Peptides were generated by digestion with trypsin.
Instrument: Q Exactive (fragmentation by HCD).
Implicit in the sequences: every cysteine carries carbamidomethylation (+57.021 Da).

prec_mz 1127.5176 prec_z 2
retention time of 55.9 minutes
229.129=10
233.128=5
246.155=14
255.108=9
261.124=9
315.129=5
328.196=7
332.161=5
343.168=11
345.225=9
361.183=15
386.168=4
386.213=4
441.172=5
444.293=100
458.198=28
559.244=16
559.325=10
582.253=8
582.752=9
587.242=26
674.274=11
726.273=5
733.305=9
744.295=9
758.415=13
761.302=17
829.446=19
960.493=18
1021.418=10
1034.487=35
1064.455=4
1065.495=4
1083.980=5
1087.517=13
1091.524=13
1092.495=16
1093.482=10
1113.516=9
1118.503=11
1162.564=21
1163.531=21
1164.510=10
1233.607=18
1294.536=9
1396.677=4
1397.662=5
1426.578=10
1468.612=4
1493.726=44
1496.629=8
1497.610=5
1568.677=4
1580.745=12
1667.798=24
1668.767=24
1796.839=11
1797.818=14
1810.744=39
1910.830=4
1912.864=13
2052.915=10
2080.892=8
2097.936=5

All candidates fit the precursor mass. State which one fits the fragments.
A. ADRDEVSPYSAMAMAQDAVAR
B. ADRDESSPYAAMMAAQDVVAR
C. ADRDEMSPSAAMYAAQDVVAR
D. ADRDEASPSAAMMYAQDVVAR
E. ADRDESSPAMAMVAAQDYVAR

ADRDESSPYAAMMAAQDVVAR, labeled B. For the b and y ions, the match counts are 8 for A, 26 for B, 14 for C, 13 for D and 13 for E.

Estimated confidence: 99%
Matched peaks: y2-NH3 (229.13), int PY-CO (233.13), y2 (246.16), int PY (261.12), int AQD (315.13), y3-NH3 (328.20), int PYA (332.16), b3 (343.17), y3 (345.23), int AAQD (386.17), b4-NH3 (441.17), y4 (444.29), b4 (458.20), a5 (559.24), y5 (559.33), b11^2 (582.25), b11^2 M+1 (582.75), b5 (587.24), b6 (674.27), y7 (758.42), b7 (761.30), y8 (829.45), y9 (960.49), b9 (1021.42), y19^2 (1034.49), y10 (1091.52), p-H2O^2 (1118.50), y11 (1162.56), y12 (1233.61), b12 (1294.54), y13 (1396.68), a14 (1468.61), y14 (1493.73), b14 (1496.63), y15 (1580.75), y16 (1667.80), y17 (1796.84), b17 (1810.74)